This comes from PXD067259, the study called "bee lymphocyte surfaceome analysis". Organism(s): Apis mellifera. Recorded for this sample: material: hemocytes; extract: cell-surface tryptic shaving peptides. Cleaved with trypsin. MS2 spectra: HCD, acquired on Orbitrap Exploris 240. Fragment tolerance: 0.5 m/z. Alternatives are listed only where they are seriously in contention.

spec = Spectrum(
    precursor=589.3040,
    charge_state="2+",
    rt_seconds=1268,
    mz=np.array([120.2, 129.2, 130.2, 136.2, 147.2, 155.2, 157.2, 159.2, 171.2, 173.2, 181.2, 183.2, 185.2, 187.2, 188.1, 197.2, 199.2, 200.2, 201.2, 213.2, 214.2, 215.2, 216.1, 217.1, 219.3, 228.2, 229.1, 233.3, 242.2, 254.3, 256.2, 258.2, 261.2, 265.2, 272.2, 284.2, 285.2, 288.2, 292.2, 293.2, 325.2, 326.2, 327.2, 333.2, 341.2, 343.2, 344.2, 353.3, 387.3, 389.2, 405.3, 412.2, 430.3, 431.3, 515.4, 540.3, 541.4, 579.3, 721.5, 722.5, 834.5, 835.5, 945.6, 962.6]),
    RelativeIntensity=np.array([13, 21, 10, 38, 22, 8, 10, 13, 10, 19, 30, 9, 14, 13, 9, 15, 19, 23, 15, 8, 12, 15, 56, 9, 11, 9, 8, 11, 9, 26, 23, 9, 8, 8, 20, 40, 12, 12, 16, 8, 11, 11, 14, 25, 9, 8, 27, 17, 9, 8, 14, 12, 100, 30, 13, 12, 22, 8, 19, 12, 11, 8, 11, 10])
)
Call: SQQIYQPWK
Match confidence: 0.99
Modified residues: none; Molecular formula: C55H80N14O15; Cleavages seen: 6 of 8; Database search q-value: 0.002; Observed mass: 1176.593 Da; Cleavage: one end was not made by the enzyme; Order not shown by the fragments: S1-Q2, Y5-Q6
Assignments: 430.3 = y3 | 216.1 = b2 | 136.2 = imm. Y | 431.3 = y3+i | 344.2 = b3 | 333.2 = y2 | 147.2 = y1 | 541.4 = y4-NH3 | 129.2 = y1-H2O | 199.2 = b2-NH3 | 721.5 = y5 | 327.2 = b3-NH3 | 159.2 = imm. W | 945.6 = y7-NH3 | 326.2 = b3-H2O | 834.5 = y6 | 962.6 = y7